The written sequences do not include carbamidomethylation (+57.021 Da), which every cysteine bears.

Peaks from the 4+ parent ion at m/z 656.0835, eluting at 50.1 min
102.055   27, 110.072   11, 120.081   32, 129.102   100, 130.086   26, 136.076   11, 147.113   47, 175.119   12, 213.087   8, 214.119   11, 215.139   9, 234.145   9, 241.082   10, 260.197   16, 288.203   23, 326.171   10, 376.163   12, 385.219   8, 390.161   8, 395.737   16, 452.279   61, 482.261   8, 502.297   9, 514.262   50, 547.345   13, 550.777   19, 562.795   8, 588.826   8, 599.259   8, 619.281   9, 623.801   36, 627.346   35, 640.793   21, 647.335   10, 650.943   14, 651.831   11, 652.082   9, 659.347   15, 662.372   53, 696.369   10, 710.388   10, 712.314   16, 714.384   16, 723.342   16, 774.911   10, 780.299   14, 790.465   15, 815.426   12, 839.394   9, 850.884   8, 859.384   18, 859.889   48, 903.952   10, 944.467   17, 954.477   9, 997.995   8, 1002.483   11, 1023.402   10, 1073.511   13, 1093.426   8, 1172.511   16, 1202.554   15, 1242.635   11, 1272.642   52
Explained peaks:
- 147.113: y1
- 260.197: y2
- 547.345: y5
- 662.372: y6
- 790.465: y7
- 395.737: y7 2+
- 452.279: y8 2+
- 588.826: y11 2+
- 710.388: y13 2+
- 774.911: y14 2+
- 903.952: y16 2+
- 954.477: y17 2+
- 997.995: y18 2+
- 385.219: b3
- 514.262: b4
- 627.346: b5
- 714.384: b6
- 815.426: b7
- 944.467: b8
- 1073.511: b9
- 1202.554: b10
- 723.342: b12 2+
- 859.889: b15 2+
- 129.102: y1-H2O
- 130.086: y1-NH3
- 696.369: b6-H2O
- 850.884: b15-H2O 2+
- 651.831: p-NH3 4+
- 102.055: E immonium
- 652.082: p-NH3 4+ M+1
Match: RDIEISTEEEKDTGDLKDSSLLK (0.99)
Formula: C109H185N29O45
Calculated monoisotopic mass: 2620.3079 Da
Precursor mass error: -1.2 ppm
From protein: La-related protein 7 (LARP7, Q4G0J3)
Location: 332-354
Taxon: Homo sapiens
Measured neutral mass: 2620.305 Da
Residues the ladder does not order: R1-I3, K11-D12, T13-D15, S19-L21

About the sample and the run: The sample material stems from Homo sapiens. Experimental condition: material: bladder tissue; method: LC-MS/MS, Q Exactive HF. The technique used to fragment the peptides was HCD.